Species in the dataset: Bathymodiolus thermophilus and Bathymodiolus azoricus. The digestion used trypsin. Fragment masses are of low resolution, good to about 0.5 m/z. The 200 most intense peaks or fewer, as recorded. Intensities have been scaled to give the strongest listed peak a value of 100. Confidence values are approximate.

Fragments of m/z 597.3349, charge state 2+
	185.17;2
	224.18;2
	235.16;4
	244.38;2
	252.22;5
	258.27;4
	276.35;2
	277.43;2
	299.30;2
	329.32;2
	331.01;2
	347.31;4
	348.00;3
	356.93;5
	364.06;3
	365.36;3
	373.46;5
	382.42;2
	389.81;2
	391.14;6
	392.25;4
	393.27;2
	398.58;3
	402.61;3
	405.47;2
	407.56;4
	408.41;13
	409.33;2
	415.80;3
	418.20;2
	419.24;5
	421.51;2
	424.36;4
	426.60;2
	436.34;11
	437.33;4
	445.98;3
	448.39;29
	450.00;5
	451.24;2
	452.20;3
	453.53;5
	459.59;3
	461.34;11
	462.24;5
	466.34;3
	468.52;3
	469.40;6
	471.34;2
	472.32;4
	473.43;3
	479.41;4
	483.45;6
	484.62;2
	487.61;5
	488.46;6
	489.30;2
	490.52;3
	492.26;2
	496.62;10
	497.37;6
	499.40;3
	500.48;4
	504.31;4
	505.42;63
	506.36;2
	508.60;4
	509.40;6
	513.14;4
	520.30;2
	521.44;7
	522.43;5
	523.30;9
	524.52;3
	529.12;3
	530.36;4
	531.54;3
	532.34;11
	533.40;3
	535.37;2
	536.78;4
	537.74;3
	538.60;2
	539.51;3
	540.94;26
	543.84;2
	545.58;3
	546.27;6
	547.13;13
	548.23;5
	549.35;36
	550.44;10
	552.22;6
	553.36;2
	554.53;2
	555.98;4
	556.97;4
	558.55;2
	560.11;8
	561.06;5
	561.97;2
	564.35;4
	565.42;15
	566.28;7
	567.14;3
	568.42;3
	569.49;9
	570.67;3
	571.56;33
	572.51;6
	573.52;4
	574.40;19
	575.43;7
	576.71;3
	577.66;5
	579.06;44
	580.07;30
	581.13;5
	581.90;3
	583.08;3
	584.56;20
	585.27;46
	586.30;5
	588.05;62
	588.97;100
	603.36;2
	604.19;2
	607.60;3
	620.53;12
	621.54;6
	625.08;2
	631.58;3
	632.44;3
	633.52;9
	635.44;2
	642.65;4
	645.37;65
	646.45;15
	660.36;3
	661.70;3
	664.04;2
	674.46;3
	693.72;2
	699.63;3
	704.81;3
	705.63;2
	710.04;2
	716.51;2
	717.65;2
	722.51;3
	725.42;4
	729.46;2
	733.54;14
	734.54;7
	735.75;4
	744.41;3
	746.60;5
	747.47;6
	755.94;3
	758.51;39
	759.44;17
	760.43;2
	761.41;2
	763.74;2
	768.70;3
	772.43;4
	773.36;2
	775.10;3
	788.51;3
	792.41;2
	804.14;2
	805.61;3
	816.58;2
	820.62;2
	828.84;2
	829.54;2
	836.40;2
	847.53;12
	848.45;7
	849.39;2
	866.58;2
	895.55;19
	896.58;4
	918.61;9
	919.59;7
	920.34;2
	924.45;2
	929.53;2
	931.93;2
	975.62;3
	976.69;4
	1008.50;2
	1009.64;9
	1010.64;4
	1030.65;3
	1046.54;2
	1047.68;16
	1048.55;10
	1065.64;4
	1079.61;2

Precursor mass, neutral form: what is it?
The m/z less the proton mass (1.00728), all multiplied by 2, is 1192.655 Da.

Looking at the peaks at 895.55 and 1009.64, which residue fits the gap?
Taking the difference yields 114.09, in agreement with asparagine (N), residue mass 114.04.

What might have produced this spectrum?
LANHLAINAEK
How sure: near certain

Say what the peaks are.
645.37 [y6]; 505.42 [y9++]; 588.05 [parent-H2O++]; 758.51 [y7]; 549.35 [b5]; 448.39 [y8++]; 540.94 [y10++]; 895.55 [y8]; 574.40 [y5]; 759.44 [y7 isotope]; 1047.68 [b10]; 646.45 [y6 isotope]; 733.54 [b7]; 847.53 [b8]; 620.53 [b6]; 532.34 [b5-NH3]; 436.34 [b4]; 461.34 [y4]; 550.44 [b5 isotope]; 1048.55 [b10 isotope]; 918.61 [b9]; 1009.64 [y9]; 919.59 [b9 isotope]; 734.54 [b7 isotope]; 848.45 [b8 isotope]; 575.43 [y5 isotope]; 621.54 [b6 isotope]; 419.24 [b4-NH3]; 462.24 [y4 isotope]; 347.31 [y3]; 896.58 [y8 isotope]; 1010.64 [y9 isotope]; 437.33 [b4 isotope]; 533.40 [b5-NH3 isotope]; 829.54 [b8-H2O]; 716.51 [b7-NH3]; 185.17 [b2]; 299.30 [b3]

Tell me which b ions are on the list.
b2, b3, b4, b5, b6, b7, b8, b9 and b10.